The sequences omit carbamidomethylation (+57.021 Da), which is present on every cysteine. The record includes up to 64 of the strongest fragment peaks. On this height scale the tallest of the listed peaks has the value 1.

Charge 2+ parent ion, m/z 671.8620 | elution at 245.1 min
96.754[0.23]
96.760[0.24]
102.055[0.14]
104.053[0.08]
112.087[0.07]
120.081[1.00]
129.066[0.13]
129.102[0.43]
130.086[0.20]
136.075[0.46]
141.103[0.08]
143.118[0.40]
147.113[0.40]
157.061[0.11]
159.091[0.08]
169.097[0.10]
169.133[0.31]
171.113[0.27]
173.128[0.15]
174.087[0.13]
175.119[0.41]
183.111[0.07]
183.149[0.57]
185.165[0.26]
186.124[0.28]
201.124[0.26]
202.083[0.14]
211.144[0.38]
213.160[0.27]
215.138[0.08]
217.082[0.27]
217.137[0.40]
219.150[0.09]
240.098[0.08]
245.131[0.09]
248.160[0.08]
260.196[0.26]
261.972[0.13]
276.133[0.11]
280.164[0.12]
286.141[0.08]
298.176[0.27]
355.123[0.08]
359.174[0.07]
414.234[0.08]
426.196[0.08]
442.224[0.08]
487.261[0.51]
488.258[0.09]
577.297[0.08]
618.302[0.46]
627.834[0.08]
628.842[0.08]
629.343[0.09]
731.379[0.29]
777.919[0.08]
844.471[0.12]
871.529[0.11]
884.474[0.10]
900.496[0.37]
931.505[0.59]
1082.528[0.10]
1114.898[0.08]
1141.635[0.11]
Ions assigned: 175.12 -> y1+ +R | 487.26 -> y4+ +PNT | 618.30 -> y5+ +M | 731.38 -> y6+ +I | 844.47 -> y7+ +L | 931.51 -> y8+ +S | 1141.64 -> y10+ +PL | 202.08 -> b2+ +NS | 174.09 -> a2+ | 280.16 -> internal-SPL-H2O | 298.18 -> internal-SPL | 104.05 -> immonium M | 112.09 -> immonium R-NH3
Candidate peptides:
1. NSPLSLIMPNTR (high)
Bonds covered: 7 of 11
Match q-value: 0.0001
Protein: Tr-type G domain-containing protein (TRIADDRAFT_22861, B3RQS2)
Observed mass: 1341.709 Da
Residues the ladder does not order: N1-S2, P3-L4, P9-T11

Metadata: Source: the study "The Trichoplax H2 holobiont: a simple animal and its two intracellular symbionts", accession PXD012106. The sample comes from Trichoplax sp. H2. Conditions of this sample: material: whole animals. Digestion enzyme: trypsin. Instrument: Q Exactive; fragmentation: HCD.